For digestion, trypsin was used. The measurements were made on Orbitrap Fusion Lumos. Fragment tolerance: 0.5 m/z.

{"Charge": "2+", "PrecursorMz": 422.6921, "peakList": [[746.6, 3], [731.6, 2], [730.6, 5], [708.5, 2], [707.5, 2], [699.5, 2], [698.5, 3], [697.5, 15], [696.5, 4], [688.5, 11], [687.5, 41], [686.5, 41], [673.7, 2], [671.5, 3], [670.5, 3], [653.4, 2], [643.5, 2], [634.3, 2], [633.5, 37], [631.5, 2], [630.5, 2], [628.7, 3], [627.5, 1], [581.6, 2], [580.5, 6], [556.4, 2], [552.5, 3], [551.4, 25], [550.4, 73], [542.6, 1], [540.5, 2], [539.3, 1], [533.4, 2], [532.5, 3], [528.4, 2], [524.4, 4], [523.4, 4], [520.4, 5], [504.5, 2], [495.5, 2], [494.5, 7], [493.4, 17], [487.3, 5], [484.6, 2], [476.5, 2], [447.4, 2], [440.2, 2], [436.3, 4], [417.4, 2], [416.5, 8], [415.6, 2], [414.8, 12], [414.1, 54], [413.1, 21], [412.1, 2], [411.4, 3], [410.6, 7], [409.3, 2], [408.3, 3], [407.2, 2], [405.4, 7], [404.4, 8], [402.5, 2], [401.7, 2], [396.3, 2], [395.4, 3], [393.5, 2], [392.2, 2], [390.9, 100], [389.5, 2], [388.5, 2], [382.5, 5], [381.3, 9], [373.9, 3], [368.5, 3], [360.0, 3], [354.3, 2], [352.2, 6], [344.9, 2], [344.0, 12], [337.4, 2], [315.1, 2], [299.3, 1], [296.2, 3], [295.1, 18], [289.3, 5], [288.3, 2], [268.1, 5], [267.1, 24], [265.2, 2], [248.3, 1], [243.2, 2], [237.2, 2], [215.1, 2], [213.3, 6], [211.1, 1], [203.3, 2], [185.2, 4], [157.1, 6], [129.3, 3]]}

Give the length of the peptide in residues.
7 residues long.

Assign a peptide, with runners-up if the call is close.
#1 M[Oxidation]FGGFNR, probability 0.99

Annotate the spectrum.
a2 at 267.1, y2 at 289.3, b2 at 295.1, b3 at 352.2, a4 at 381.3, precursor-H2O 2+ at 414.1, y3 at 436.3, y4 at 493.4, y4 isotope at 494.5, y5 at 550.4, y5 isotope at 551.4, b5 at 556.4, y6 at 697.5, y6 isotope at 698.5

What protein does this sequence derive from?
S-formylglutathione hydrolase (SELMODRAFT_151094, D8RYN9), residues 41 to 47 (shared; other genes: 1).

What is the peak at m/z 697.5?
You are looking at y6 at m/z 697.5, which corresponds to the last 6 residues (FGGFNR), charge 1+.